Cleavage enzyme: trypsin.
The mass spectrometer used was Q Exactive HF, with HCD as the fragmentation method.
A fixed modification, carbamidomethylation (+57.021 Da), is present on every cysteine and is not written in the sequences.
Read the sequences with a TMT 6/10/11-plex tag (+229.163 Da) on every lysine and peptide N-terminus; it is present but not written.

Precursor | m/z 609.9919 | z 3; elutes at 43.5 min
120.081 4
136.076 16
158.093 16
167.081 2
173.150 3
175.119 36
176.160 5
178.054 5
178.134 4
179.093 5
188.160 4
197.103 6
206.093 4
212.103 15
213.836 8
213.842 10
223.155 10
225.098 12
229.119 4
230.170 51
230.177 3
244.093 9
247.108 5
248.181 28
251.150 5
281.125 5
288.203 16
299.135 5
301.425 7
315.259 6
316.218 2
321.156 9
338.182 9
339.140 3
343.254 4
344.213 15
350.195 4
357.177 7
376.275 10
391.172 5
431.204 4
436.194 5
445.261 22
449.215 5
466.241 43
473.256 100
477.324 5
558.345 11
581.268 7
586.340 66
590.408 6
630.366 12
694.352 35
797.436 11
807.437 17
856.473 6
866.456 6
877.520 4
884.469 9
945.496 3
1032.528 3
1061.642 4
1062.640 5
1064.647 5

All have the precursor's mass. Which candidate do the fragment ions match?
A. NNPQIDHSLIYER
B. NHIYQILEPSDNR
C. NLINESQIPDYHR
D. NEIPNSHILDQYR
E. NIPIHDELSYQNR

D
Matched b and y ions stand at 3 for A, 2 for B, 2 for C, 11 for D and 3 for E.

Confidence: 0.99
Ions assigned:
- y1 +R, 175.119
- y2 +Y, 338.182
- y3 +Q, 466.241
- y4 +D, 581.268
- y5 +L, 694.352
- y6 +I, 807.437
- b1 +N, 344.213
- b2 +E, 473.256
- b3 +I, 586.340
- b5 +PN, 797.436
- b6 +S, 884.469
- y1-NH3, 158.093
- y2-NH3, 321.156
- y3-NH3, 449.215
- b6-H2O, 866.456
- a1, 316.218
- a2, 445.261
- a3, 558.345
- a6, 856.473
- internal SH-CO, 197.103
- internal PN, 212.103
- internal HI-CO, 223.155
- internal SH, 225.098
- internal LD, 229.119
- internal DQ, 244.093
- internal HI, 251.150
- internal PNS-H2O, 281.125
- internal PNS, 299.135
- internal NSH, 339.140
- internal LDQ, 357.177
- internal PNSH, 436.194
- imm. Y, 136.076
- tag ion, 230.170